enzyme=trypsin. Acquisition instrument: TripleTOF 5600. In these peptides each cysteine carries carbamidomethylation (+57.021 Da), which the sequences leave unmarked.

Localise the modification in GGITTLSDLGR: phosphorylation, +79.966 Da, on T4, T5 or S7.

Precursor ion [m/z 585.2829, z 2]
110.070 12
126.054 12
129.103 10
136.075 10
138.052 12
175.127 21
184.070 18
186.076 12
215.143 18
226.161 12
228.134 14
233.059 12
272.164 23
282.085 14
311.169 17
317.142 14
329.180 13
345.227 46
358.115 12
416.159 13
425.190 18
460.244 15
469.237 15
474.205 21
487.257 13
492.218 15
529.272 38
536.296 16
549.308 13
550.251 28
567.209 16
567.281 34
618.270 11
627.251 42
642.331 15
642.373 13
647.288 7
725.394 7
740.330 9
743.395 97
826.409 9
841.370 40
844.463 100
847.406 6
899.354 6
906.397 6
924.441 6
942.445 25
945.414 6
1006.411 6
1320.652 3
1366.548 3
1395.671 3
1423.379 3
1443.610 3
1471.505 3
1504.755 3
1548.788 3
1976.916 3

Agreement with y5 at 627.251 and y6 at 740.330 is found for S7 but not for T5. Supporting ion data: b4 at 329.180, y5 at 627.251 and y7 at 841.370. Fit: S7, not T4. It is on S7, making the peptide GGITTLS[Phospho]DLGR.

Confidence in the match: firm, 99%
Explained peaks:
b3 228.134
b4-H2O 311.169
b4 329.180
y3 345.227
y4 460.244
y5-H3PO4 529.272
p-H3PO4²⁺ 536.296
y5 627.251
y6 740.330
y7-H3PO4 743.395
y7 841.370
y8-H3PO4 844.463
y8 942.445